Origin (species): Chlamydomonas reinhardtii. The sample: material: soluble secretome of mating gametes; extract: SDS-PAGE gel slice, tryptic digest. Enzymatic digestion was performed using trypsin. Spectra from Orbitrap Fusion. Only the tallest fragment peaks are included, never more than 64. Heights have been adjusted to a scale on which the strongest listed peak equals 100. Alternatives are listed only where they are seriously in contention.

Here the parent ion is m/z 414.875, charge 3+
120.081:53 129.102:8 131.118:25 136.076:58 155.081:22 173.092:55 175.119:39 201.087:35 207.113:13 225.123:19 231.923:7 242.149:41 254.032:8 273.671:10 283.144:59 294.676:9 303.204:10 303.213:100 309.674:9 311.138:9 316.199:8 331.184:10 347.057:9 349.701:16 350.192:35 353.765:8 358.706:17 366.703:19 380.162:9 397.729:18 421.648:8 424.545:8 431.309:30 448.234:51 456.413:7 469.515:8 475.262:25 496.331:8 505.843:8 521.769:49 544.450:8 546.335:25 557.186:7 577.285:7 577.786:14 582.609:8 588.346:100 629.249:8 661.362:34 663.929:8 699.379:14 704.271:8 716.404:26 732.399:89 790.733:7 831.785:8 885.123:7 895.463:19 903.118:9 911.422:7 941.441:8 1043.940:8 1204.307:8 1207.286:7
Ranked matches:
1. AEFYADDKKR	0.99
PTMs: none
Calculated monoisotopic mass: 1241.6041 Da
Neutral mass: 1241.603 Da
Order taken from the database: A1-E2
Peaks accounted for:
* 175.12 = y(1)
* 303.21 = y(2)
* 431.31 = y(3)
* 546.34 = y(4)
* 273.67 = y(4)++
* 661.36 = y(5)
* 331.18 = y(5)++
* 732.40 = y(6)
* 366.70 = y(6)++
* 895.46 = y(7)
* 448.23 = y(7)++
* 521.77 = y(8)++
* 201.09 = b(2)
* 577.29 = y(9)-H2O++
* 173.09 = a(2)
* 283.14 = int. FY-CO
* 311.14 = int. FY
* 120.08 = imm. F
* 136.08 = imm. Y